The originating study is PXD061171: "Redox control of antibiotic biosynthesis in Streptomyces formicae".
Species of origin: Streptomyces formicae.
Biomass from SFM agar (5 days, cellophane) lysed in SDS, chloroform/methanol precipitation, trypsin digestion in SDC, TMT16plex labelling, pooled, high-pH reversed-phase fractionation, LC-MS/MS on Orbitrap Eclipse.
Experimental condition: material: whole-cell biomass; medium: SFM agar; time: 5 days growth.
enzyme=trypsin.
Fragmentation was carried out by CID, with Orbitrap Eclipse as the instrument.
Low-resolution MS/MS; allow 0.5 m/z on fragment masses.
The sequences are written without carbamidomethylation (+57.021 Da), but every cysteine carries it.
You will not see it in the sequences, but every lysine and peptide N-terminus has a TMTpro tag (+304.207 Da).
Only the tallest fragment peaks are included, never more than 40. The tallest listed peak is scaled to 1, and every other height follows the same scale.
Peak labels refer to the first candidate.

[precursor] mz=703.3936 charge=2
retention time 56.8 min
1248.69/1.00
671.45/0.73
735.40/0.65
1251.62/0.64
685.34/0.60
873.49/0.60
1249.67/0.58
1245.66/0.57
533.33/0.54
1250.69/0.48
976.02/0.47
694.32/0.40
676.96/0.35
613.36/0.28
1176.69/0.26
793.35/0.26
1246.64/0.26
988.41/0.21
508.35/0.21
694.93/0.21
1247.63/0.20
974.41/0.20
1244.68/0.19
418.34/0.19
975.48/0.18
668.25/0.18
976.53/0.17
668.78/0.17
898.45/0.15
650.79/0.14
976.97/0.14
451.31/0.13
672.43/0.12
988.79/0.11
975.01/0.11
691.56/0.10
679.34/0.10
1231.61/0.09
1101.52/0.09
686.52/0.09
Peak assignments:
- b1, 418.34
- y1, 451.31
- y2, 508.35
- b2, 533.33
- y3, 671.45
- y3+i, 672.43
- precursor-H2O(2+), 694.32
- b4, 735.40
- y5, 873.49
- b5, 898.45
- y6, 988.41
Shortlist:
1) LDSDYGK, 0.99
PTMs: only the fixed ones; Elemental formula: C50[13C]14H102N10[15N]4O20; Calculated mass: 1404.7746 Da; Intensity explained: 32%; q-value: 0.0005